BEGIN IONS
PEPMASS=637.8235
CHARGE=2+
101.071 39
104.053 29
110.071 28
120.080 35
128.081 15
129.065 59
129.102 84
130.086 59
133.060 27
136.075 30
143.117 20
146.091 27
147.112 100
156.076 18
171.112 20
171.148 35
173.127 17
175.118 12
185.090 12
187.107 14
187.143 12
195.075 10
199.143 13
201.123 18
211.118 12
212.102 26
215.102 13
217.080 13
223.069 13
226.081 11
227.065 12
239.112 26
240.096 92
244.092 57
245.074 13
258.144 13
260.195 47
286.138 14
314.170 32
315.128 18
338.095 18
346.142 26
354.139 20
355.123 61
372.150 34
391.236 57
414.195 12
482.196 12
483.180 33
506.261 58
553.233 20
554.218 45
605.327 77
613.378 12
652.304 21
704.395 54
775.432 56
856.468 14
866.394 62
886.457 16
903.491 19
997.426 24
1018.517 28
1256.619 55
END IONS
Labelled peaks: y1+ +K (147.112), y2+ +L (260.195), y3+ +M (391.236), y4+ +D (506.261), y5+ +V (605.327), y6+ +V (704.395), y7+ +A (775.432), y8+ +Q (903.491), y9+ +D (1018.517), b3+ +QQD (372.150), y1-H2O+ (129.102), y1-NH3+ (130.086), y8-NH3+ (886.457), b2-H2O+ (239.112), b2-NH3+ (240.096), b3-H2O+ (354.139), b3-NH3+ (355.123), b4-H2O+ (482.196), b4-NH3+ (483.180), b5-H2O+ (553.233), b5-NH3+ (554.218), b6-H2O+ (652.304), b8-H2O+ (866.394), b9-H2O+ (997.426), a1+ (101.071), internal AV-CO (143.117), internal AV (171.112), internal VV-CO (171.148), internal VD-CO (187.107), internal VV (199.143), internal VD (215.102), internal QD (244.092), internal VVD (314.170), internal DQA (315.128), internal VDM (346.142), internal DQAV (414.195), M immonium (104.053)
Likeliest peptide: QQDQAVVDMLK
Confidence: 0.99
Modifications: none
Precursor mass error: -0.9 ppm
Share of listed intensity explained: 72%
Bond coverage: 9 of 10
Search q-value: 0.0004
Measured neutral mass: 1273.632 Da
Residues whose order the peaks leave open: none

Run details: Enzyme: trypsin. Data acquired on Q Exactive. The peak lists were processed by MaxQuant, which moves fragments of known charge to their 1+ m/z.